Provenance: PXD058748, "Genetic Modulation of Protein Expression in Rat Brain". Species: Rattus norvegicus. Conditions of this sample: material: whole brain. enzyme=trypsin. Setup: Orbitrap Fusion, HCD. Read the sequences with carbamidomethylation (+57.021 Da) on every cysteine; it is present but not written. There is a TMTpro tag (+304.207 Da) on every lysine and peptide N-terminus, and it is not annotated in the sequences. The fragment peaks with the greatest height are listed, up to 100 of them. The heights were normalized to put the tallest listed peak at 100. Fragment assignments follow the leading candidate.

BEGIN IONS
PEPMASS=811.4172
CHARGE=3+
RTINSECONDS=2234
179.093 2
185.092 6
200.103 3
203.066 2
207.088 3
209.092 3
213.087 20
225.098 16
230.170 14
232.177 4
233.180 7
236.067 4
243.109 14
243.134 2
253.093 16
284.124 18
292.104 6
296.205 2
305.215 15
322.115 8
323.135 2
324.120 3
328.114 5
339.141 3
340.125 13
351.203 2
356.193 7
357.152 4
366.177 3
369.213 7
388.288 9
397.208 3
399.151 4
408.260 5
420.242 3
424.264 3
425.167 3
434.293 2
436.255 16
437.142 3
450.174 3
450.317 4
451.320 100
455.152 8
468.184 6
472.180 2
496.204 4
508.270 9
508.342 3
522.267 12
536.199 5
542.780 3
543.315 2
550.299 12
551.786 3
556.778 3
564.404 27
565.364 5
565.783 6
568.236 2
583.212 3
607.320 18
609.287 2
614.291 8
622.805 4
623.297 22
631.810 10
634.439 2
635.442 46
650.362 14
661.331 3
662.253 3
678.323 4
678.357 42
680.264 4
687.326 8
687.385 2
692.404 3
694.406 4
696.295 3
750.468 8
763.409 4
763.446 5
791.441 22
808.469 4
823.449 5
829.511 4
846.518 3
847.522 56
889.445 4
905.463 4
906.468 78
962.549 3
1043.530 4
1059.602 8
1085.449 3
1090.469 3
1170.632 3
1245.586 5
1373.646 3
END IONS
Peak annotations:
451.320	y1 +K
564.404	y2 +I
635.442	y3 +A
750.468	y4 +D
847.522	y5 +P
424.264	y5^2
962.549	y6 +D
1059.602	y7 +P
436.255	b1 +M
550.299	b2 +N
607.320	b3 +G
678.357	b4 +A
791.441	b5 +L
906.468	b6 +D
1043.530	b7 +H
522.267	b7^2
565.783	b8^2 +S
1245.586	b9 +D
623.297	b9^2
1373.646	b10 +Q
687.326	b10^2
434.293	y1-17
829.511	y5-18
1170.632	y8-17
661.331	b4-17
889.445	b6-17
556.778	b8-18^2
614.291	b9-18^2
678.323	b10-18^2
408.260	a1
650.362	a4
763.446	a5
185.092	internal PD-28
203.066	internal SD
207.088	internal HS-18
213.087	internal PD
225.098	internal HS
243.109	internal NGA
253.093	internal DH
284.124	internal PDA
322.115	internal DHS-18
328.114	internal DPD
340.125	internal DHS
356.193	internal NGAL
366.177	internal LDH
397.208	internal PDAI
399.151	internal DPDA
425.167	internal PDPD
455.152	internal DHSD
468.184	internal HSDQ
496.204	internal PDPDA
609.287	internal PDPDAI
305.215	whole tag
Likeliest peptide: MNGALDHSDQPDPDAIK, firm, 99%
Elemental formula: C91[13C]14H168N24[15N]4O35S
Calculated mass: 2431.2299 Da
Error: -0.0 ppm
Backbone bonds with an ion: 16 of 16
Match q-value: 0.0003
Protein match: CUGBP Elav-like family member 2 (Celf2, Q792H5)
Location: 25-41
Neutral mass: 2431.230 Da